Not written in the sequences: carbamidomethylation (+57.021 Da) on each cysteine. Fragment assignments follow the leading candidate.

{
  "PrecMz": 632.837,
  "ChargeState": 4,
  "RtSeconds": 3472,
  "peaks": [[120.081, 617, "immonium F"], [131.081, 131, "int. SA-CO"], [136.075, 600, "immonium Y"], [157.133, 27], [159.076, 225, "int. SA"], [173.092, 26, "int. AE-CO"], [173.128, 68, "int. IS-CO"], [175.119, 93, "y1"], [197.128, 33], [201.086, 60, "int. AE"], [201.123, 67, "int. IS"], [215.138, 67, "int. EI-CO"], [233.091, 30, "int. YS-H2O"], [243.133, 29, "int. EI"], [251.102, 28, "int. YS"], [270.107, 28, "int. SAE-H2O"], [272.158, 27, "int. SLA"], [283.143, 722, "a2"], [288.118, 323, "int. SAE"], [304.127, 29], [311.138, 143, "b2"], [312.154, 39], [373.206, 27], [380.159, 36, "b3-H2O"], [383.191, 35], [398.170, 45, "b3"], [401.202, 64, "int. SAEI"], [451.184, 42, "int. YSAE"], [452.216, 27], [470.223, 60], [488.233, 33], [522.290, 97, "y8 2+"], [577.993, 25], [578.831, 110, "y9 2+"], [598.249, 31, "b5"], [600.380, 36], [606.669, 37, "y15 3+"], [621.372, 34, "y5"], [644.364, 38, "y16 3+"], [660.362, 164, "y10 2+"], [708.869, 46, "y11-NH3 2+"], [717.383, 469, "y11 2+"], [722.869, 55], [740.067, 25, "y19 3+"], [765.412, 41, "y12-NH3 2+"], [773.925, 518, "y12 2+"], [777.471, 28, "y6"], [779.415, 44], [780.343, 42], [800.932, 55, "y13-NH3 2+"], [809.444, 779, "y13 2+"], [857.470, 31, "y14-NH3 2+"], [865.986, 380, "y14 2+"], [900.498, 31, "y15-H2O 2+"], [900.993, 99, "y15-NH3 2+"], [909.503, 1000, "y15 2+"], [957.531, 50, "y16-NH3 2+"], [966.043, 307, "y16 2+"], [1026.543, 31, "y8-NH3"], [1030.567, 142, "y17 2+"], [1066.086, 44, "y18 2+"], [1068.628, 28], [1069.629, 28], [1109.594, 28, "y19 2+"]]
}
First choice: FYSAEISLALNYLHERGIIYR [99%]
Modified residues: none
Molecular formula: C118H178N30O32
Bond coverage: 15 of 20
Protein's organism: Homo sapiens
Observed mass: 2527.319 Da
Order not shown by the fragments: F1-Y2, H14-E15, G17-Y20

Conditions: Organism(s): Homo sapiens. Cleavage enzyme: trypsin. Fragmentation | HCD.